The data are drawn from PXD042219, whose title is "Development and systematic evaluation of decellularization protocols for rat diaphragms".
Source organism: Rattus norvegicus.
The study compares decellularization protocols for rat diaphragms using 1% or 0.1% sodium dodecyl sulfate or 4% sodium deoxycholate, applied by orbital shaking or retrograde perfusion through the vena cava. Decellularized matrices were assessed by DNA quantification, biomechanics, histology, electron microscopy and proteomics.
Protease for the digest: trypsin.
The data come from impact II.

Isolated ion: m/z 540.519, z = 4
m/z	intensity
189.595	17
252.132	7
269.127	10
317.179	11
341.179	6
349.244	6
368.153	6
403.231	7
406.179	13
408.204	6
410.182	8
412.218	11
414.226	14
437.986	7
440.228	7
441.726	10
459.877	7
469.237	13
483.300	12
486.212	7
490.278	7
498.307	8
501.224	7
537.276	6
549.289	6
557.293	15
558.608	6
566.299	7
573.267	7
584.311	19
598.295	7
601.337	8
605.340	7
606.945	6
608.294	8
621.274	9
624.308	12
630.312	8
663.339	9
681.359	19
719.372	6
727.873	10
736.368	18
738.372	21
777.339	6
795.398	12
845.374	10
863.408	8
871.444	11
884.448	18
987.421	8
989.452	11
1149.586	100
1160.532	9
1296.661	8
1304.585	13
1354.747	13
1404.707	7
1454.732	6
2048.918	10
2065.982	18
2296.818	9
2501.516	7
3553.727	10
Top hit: GPNGPQGPTGFP[Oxidation]GP[Oxidation]KGPP[Oxidation]GPP[Oxidation]GK (confidence 25%); else GPNGPQGPTGFP[Oxidation]GP[Oxidation]KGPPGP[Oxidation]P[Oxidation]GK (confidence 10%)
Localization is not certain.
Observed mass: 2158.047 Da
Annotation (first sequence):
b3	269.127
y3	317.179
y7++	341.179
b5-NH3	406.179
internal P[Oxidation]GP[Oxidation]K	412.218
internal P[Oxidation]GP[Oxidation]KGP	566.299
internal PTGFP[Oxidation]G	573.267
y6	584.311
y7	681.359
y15++	727.873
y8	738.372
b10-H2O	845.374
b10	863.408
y12	1149.586
y13	1296.661
y15	1454.732